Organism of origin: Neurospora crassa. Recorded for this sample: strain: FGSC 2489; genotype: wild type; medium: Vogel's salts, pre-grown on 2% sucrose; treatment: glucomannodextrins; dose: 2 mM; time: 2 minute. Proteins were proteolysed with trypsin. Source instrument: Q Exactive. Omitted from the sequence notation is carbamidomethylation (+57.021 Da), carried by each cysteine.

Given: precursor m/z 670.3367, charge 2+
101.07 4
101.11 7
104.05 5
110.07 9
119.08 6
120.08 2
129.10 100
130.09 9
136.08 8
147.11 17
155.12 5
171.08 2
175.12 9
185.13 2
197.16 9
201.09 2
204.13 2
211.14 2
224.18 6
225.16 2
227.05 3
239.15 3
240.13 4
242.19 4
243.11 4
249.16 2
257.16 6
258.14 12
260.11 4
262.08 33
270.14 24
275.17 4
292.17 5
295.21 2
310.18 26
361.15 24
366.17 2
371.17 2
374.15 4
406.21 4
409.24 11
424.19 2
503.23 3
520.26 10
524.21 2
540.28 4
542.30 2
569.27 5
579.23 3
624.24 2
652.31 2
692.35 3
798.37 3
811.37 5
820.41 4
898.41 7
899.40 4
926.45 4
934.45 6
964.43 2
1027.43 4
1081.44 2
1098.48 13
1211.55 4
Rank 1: KLAESYQNMQK - confident
Formula: C57H94N16O19S | Calculated monoisotopic mass: 1338.6602 Da | Error: -1.0 ppm | Protein: Nascent polypeptide-associated complex subunit beta (npc-2, Q7SDU4) | Precursor neutral mass: 1338.659 Da | Order not shown by the fragments: none
Annotation: {"101.07": "immonium Q", "101.11": "a1", "104.05": "immonium M", "129.10": "y1-H2O", "130.09": "y1-NH3", "136.08": "immonium Y", "147.11": "y1", "224.18": "b2-H2O", "225.16": "b2-NH3", "242.19": "b2", "257.16": "y2-H2O", "258.14": "y2-NH3", "275.17": "y2", "295.21": "b3-H2O", "374.15": "int. QNM", "406.21": "y3", "503.23": "y4-NH3", "520.26": "y4", "692.35": "b6", "811.37": "y6", "820.41": "b7", "898.41": "y7", "934.45": "b8", "1027.43": "y8", "1098.48": "y9", "1211.55": "y10"}